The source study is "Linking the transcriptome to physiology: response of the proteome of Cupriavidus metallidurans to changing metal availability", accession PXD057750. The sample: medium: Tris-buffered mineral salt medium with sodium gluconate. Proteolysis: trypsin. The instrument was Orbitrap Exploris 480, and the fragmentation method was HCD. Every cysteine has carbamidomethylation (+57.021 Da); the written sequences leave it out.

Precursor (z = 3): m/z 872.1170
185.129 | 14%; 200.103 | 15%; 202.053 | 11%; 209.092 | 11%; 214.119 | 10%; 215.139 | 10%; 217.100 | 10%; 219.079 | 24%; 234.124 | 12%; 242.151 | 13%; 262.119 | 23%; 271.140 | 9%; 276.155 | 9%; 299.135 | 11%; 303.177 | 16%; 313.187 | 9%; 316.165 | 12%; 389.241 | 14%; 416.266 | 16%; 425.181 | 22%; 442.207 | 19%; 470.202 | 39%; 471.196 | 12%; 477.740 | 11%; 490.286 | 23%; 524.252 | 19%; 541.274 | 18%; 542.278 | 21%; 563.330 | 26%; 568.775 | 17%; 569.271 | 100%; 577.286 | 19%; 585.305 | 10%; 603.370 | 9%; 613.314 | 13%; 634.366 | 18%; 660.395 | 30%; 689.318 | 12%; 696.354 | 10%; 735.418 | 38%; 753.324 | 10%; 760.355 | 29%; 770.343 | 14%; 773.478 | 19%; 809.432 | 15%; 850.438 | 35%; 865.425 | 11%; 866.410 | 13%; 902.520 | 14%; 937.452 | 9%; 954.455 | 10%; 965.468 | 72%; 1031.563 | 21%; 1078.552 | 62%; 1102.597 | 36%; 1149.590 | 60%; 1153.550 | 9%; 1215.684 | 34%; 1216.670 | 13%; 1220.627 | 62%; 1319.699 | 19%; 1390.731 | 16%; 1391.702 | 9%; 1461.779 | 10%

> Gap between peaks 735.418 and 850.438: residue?
The residue mass of aspartate (D) is 115.027, which matches the gap of 115.020.

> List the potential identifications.
(pyro)-QPFNVNSLAQAAAVAALDDTAFLQR
P(correct): 0.99

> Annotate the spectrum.
185.129 int LA, 200.103 int AQ, 209.092 b2, 214.119 int NV, 234.124 int FN-CO, 242.151 int LQ, 262.119 int FN, 271.140 int AQA, 303.177 y2, 313.187 int LAQ, 442.207 a4, 470.202 b4, 541.274 a5, 563.330 y4, 569.271 b5, 634.366 y5, 735.418 y6, 753.324 b7-NH3, 770.343 b7, 850.438 y7, 865.425 b8-H2O, 866.410 b8-NH3, 965.468 y8, 1078.552 y9, 1149.590 y10, 1220.627 y11, 1319.699 y12, 1390.731 y13, 1461.779 y14